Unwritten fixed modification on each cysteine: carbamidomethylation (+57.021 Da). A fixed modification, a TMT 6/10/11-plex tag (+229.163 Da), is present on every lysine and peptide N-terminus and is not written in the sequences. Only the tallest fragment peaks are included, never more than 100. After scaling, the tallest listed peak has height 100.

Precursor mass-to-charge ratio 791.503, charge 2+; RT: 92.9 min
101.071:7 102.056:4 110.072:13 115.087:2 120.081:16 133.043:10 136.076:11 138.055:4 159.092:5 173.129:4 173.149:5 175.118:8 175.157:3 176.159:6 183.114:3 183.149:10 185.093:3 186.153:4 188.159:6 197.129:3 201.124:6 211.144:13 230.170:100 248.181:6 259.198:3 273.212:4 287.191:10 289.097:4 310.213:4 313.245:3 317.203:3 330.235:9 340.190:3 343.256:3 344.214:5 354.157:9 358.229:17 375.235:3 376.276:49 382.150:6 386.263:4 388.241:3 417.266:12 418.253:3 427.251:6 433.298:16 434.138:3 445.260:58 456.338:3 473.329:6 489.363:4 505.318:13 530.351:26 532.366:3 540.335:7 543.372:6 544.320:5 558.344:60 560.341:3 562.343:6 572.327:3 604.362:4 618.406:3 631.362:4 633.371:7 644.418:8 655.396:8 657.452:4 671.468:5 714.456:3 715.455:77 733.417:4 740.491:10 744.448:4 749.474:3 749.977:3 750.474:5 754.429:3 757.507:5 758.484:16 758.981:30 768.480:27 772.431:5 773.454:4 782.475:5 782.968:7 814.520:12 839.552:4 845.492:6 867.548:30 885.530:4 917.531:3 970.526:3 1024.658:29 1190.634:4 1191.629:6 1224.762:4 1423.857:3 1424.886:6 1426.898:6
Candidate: GASLPIVPLEK 0.99
Matched intensity: 61% | Bond coverage: 10 of 10 | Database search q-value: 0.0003 | Stretches of unproven order: none
Fragment annotation:
y1+: 376.276
y2+: 505.318
y3+: 618.406
y4+: 715.455
y5+: 814.520
y7+: 1024.658
b1+: 287.191
b2+: 358.229
b3+: 445.260
b4+: 558.344
b5+: 655.396
b6+: 768.480
b7+: 867.548
b3-H2O+: 427.251
b4-H2O+: 540.335
b6-H2O+: 750.474
a1+: 259.198
a2+: 330.235
a3+: 417.266
a4+: 530.351
a6+: 740.491
a7+: 839.552
SL-CO internal: 173.129
SL-H2O internal: 183.114
LP-CO internal: 183.149
VP internal: 197.129
SL internal: 201.124
LP internal: 211.144
PIV internal: 310.213
imm. E: 102.056
cleaved tag: 230.170
Further peaks fit a co-eluting peptide: LLSTLCSADVCQCAEGK, charge 3, m/z 790.73; its peaks: y2+ 433.298, b2+ 456.338, b3+ 543.372, y3+ 562.343, b4+ 644.418, b5+ 757.507, b6+ 917.531, b9+ 1190.634

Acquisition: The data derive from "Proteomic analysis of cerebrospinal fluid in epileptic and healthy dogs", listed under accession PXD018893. Taxonomy: Canis lupus familiaris. Cerebrospinal fluid proteomes of healthy dogs, dogs with idiopathic epilepsy with or without antiepileptic medication, and dogs with seizures due to structural brain abnormalities were compared. Individual samples were TMT-labelled and multiplexed with a pooled internal standard. Experimental condition: material: cerebrospinal fluid. Proteolytic enzyme: trypsin. Mass spectrometer: Q Exactive Plus.